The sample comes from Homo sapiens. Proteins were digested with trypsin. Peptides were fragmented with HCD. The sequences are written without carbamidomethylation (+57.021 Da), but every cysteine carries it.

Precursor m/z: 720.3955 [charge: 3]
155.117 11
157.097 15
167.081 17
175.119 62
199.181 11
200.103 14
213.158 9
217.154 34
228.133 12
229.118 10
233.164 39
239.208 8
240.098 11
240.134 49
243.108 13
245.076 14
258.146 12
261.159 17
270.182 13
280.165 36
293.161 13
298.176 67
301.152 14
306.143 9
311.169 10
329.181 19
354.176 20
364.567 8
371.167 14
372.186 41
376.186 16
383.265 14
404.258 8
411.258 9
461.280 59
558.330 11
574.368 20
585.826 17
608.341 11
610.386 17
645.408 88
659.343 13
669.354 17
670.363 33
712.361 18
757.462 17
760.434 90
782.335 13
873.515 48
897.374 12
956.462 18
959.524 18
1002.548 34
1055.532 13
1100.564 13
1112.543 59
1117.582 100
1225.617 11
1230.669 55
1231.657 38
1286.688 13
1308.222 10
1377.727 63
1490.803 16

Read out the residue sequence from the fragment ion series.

Precursor neutral mass is 2158.165 Da (m/z 720.3955, charge state 3+).

We read the y series from the C-terminus, starting from water plus a proton (19.018):
y1 175.119: +156.101 = R
y3 404.258: +229.139 = perhaps K + T (order unknown)
y4 461.280: +57.022 = G
y5 574.368: +113.088 = L/I
y6 645.408: +71.040 = A
y7 760.434: +115.026 = D
y8 873.515: +113.081 = L/I
y9 1002.548: +129.033 = E
y10 1117.582: +115.034 = D
y11 1230.669: +113.087 = L/I
y12 1377.727: +147.058 = F
y13 1490.803: +113.076 = L/I
Delta (MH+ - last y): 668.37 = unidentified residues

The b series is read from the N-terminus and starts from a proton (1.007):
b 301.152: +300.145 = unidentified residues
b 372.186: +71.034 = A
b 669.354: +297.168 = unidentified residues

Combined: <300.145>A<297.168>LFLDELDALG<229.139>R. These steps give only the mass of each gap. I and L are not distinguished.

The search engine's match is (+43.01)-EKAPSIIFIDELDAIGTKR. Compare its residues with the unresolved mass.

- (+43.01)-EK: calculated 300.143, observed 300.145
- PSI: calculated 297.169, observed 297.168
- TK: calculated 229.143, observed 229.139
Peptide mass: 2158.163 Da (calculated).

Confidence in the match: 99%
Peaks accounted for: 1117.582 y10, 760.434 y7, 645.408 y6, 298.176 internal PSI, 1377.727 y12, 175.119 y1, 461.280 y4, 1230.669 y11, 873.515 y8, 372.186 b3, 233.164 internal IF-28, 280.165 internal PSI-18, 1002.548 y9, 574.368 y5, 354.176 b3-18, 261.159 internal IF, 669.354 b6, 1490.803 y13, 376.186 internal FID, 245.076 internal DE, 301.152 b2, 1100.564 y10-17, 558.330 internal PSIIF, 229.118 internal ID, 411.258 internal PSII, 404.258 y3